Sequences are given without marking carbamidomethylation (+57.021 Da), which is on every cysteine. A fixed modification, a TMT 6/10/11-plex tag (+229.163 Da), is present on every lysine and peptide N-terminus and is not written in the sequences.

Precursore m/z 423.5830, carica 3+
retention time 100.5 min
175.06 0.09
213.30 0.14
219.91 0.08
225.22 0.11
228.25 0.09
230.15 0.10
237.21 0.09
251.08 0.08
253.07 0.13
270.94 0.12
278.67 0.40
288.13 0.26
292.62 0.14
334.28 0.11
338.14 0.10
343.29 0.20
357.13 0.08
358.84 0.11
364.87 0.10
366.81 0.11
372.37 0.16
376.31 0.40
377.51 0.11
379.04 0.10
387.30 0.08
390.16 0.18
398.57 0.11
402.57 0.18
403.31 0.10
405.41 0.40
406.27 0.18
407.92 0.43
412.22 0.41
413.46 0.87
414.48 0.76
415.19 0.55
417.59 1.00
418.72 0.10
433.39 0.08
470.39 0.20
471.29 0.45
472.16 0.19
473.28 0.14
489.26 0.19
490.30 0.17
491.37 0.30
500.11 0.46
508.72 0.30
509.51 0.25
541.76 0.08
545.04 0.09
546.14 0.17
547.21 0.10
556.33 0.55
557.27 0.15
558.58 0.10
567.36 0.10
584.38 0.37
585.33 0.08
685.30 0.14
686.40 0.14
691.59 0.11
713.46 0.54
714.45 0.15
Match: LQLEMHLR 0.99
Modified residues: only the fixed ones | Chemical formula: C53[13C]4H98N15[15N]O14S | Monoisotopic mass: 1267.7274 Da | Error: -0.2 ppm | Intensity explained: 35% | Protein match: Kinesin-like protein KIF20A (KIF20A, O95235) | Residues: 582-589 | Measured neutral mass: 1267.727 Da
Annotated peaks: {"175.06": "y1", "288.13": "y2", "556.33": "y4", "278.67": "y4(2+)", "685.30": "y5", "471.29": "b2", "584.38": "b3", "713.46": "b4", "491.37": "b6(2+)", "567.36": "b3-NH3", "343.29": "b1 or y5(2+)", "417.59": "parent-H2O(3+)", "472.16": "b2 13C", "557.27": "y4 13C", "585.33": "b3 13C", "714.45": "b4 13C"}

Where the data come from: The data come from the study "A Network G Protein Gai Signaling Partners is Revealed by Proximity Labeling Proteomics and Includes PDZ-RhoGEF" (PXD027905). The sample was sourced from Homo sapiens. The protein sample was treated with trypsin for digestion. Note that the data were acquired on Orbitrap Fusion with CID fragmentation. Fragments were measured at unit resolution, so match them within 0.5 m/z.